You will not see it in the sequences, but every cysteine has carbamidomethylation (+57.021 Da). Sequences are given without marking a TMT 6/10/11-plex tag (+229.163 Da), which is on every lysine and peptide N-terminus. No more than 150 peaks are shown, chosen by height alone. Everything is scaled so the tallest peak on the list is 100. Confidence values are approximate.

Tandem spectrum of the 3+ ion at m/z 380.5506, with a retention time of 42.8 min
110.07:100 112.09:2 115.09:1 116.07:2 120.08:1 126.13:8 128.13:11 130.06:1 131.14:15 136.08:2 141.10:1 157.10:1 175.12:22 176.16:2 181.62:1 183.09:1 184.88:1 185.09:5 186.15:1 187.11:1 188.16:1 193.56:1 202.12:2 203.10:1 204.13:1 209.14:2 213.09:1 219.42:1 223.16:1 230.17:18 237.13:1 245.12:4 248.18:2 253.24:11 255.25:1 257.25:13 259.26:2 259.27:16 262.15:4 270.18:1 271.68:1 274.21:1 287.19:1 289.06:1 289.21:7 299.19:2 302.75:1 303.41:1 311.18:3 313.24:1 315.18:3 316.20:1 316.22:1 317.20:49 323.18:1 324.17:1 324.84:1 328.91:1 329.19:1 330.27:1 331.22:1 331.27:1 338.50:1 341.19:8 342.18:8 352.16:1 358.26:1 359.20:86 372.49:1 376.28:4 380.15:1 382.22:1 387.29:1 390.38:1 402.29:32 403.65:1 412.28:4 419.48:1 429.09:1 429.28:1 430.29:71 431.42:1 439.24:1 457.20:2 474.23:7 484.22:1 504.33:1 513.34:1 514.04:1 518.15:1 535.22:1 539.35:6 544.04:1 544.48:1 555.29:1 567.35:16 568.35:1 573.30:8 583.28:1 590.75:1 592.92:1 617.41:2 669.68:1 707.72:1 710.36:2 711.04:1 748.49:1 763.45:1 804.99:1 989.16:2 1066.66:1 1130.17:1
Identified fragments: 175.12 y1, 262.15 y2, 359.20 y3, 474.23 y4, 573.30 y5, 710.36 y6, 317.20 b1, 430.29 b2, 567.35 b3, 245.12 y2-NH3, 341.19 y3-H2O, 342.18 y3-NH3, 457.20 y4-NH3, 555.29 y5-H2O, 412.28 b2-H2O, 289.21 a1, 402.29 a2, 539.35 a3, 157.10 int PS-CO, 185.09 int PS, 209.14 int HV-CO, 213.09 int DP, 237.13 int HV, 352.16 int HVD, 110.07 H immonium, 112.09 R-NH3 immonium, 230.17 intact tag, 126.13 tag reporter, 128.13 tag reporter, 131.14 tag reporter, 568.35 b3 isotope
Leading candidate: SLHVDPSR, probability 0.99
Formula: C46[13C]4H83N14[15N]O15 | Error: +0.2 ppm | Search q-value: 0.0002 | From protein: Neutral cholesterol ester hydrolase 1 (MGAL_10B029108, A0A8B6DVU5) | Neutral mass: 1138.630 Da

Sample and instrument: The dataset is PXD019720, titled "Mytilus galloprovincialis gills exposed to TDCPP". The sample derives from Mytilus galloprovincialis. Recorded for this sample: run type: fraction series; material: gills; mixed conditions: control, solvent control (acetone) and TDCPP 10 µg/L at 7 and 28 days; extract: high pH reversed-phase peptide fraction; fraction: fraction 7. Protease: trypsin. The instrument was LTQ Orbitrap Elite.